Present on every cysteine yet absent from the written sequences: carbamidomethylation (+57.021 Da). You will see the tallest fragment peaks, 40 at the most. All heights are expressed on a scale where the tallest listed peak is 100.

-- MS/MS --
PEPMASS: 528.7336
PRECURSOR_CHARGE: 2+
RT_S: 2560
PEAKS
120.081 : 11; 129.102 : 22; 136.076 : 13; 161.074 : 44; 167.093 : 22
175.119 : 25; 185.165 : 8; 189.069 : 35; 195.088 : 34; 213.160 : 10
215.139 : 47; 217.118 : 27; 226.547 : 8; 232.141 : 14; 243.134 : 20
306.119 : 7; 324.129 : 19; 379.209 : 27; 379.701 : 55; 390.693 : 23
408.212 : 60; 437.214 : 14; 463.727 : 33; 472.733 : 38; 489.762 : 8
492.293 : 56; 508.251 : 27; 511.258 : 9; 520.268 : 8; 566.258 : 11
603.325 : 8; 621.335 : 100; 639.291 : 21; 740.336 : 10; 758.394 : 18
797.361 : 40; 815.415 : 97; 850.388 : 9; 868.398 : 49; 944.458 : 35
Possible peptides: {"GMAGTMGFER": 0.99}
Mods: none | Error: -0.2 ppm | Bond coverage: 6 of 9 | From protein: Chemotaxis protein CheA (Ferpe_0477, H9UAS3) | Measured neutral mass: 1055.453 Da
Interpreted peaks: 120.081 (imm F) | 161.074 (a2) | 175.119 (y1) | 189.069 (b2) | 508.251 (y4) | 639.291 (y5) | 740.336 (y6) | 797.361 (y7) | 850.388 (y8-H2O) | 868.398 (y8)

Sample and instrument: The analysed material came from Fervidobacterium pennivorans DSM 9078. The study asks which enzymes the thermophilic anaerobe Fervidobacterium pennivorans DSM 9078 uses to degrade chicken feather keratin. Cells were grown with feather or glucose as the sole carbon source, and both the cellular proteome and the exoproteome were analysed by label-free shotgun proteomics. Experimental condition: strain: DSM 9078; genome: CP003260. The digest was prepared with trypsin. The instrument in this experiment was Orbitrap Exploris 480.